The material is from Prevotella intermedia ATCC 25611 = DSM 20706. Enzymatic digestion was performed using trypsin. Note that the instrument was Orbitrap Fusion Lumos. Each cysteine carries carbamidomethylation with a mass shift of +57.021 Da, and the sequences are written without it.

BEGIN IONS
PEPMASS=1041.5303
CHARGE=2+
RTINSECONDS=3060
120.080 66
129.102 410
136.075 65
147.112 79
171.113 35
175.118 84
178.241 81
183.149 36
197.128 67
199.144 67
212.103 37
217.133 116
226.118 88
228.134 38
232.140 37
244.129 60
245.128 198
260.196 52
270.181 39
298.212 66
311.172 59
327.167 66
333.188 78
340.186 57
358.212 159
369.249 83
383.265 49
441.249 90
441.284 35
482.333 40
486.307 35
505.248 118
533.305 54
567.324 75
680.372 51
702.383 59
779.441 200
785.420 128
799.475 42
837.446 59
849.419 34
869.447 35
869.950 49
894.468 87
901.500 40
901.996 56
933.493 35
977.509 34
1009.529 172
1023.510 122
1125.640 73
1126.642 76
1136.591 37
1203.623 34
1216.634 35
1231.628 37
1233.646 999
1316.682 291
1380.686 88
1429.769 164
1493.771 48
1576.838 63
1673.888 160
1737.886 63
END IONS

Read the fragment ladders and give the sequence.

The 2+ precursor ion, m/z 1041.5303, has neutral mass 2081.046 Da.

y ladder (C-terminus first), start = water + proton (19.018):
y1 175.118: +156.100 = R
y2 232.140: +57.022 = G
y3 333.188: +101.048 = T
y5 533.305: +200.117 = a gap that may be L/I + S, or T + V (this step gives no order)
y6 680.372: +147.067 = F
y7 779.441: +99.069 = V
y8 894.468: +115.027 = D
y9 1023.510: +129.042 = E
y10 1136.591: +113.081 = L/I
y11 1233.646: +97.055 = P
y12 1380.686: +147.040 = M(+15.99)
y13 1493.771: +113.085 = L/I
y15 1737.886: +244.115 = a gap that may be F + P, or L/I + M (this step gives no order)
The last y ion falls 344.17 short of MH+, which corresponds to a stretch that the mass alone does not identify

b series, N-terminal end first, starting from the mass of a proton (1.007):
b(n) 702.383: +701.376 = a stretch that the mass alone does not identify
b(n) 849.419: +147.036 = M(+15.99)

Result: {344.17}{244.115}LM(ox)PLEDVF{200.117}TGR, incomplete where a mass is shown. Mass does not tell L from I, so L stands for either.

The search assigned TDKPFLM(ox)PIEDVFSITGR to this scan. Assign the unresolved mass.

The gap of 344.17 is TDK, calculated 344.170.
The gap of 244.115 is PF, calculated 244.121.
The gap of 200.117 is SI, calculated 200.116.
Whole peptide: calculated 2081.050 Da, measured 2081.046.

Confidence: 0.99
Ions assigned:
m/z 120.080: immonium F
m/z 175.118: y1+
m/z 232.140: y2+
m/z 327.167: b3-H2O+
m/z 333.188: y3+
m/z 340.186: int(PIE)
m/z 358.212: int(PFL)
m/z 486.307: int(KPFL)
m/z 505.248: int(PFLM(ox))
m/z 533.305: y5+
m/z 680.372: y6+
m/z 702.383: b6+
m/z 779.441: y7+
m/z 785.420: b7-CH4SO+
m/z 837.446: y15-CH4SO++
m/z 849.419: b7+
m/z 869.447: y15++
m/z 869.950: y15++ isotope
m/z 894.468: y8+
m/z 901.500: y16-CH4SO++
m/z 901.996: y16-CH4SO++ isotope
m/z 933.493: y16++
m/z 1009.529: precursor-CH4SO++
m/z 1023.510: y9+
m/z 1136.591: y10+
m/z 1233.646: y11+
m/z 1316.682: y12-CH4SO+
m/z 1380.686: y12+
m/z 1429.769: y13-CH4SO+
m/z 1493.771: y13+
m/z 1576.838: y14-CH4SO+
m/z 1673.888: y15-CH4SO+
m/z 1737.886: y15+